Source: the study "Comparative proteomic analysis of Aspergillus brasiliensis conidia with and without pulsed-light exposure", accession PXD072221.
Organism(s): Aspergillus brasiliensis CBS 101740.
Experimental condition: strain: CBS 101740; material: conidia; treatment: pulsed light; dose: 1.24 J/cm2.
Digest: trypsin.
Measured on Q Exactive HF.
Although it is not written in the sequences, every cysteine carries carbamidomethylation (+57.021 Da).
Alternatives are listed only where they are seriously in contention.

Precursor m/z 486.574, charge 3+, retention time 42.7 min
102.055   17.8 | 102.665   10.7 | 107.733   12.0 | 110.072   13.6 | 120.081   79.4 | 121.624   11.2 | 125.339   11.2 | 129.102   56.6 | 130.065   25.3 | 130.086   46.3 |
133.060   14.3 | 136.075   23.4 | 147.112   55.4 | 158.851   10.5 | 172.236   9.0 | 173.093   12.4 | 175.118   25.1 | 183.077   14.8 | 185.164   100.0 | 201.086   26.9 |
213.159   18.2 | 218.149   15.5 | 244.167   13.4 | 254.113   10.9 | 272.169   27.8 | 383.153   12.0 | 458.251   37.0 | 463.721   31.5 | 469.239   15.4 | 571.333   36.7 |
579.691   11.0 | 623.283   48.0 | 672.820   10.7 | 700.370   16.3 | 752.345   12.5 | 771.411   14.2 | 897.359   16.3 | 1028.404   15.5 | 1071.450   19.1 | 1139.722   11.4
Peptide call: LVFGDYREEMAK
Chance of being right: 0.90
Mods: none; Formula: C65H100N16O20S; Bonds covered: 5 of 11; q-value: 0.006; Species: Aspergillus brasiliensis; Measured neutral mass: 1456.700 Da; Residues whose order the peaks leave open: F3-D5, Y6-M10
Ions assigned: 102.055 -> imm E, 120.081 -> imm F, 129.102 -> y1-H2O+, 130.086 -> y1-NH3+, 136.075 -> imm Y, 147.112 -> y1+, 185.164 -> a2+, 213.159 -> b2+, 218.149 -> y2+, 463.721 -> y7++, 623.283 -> y10++, 672.820 -> y11++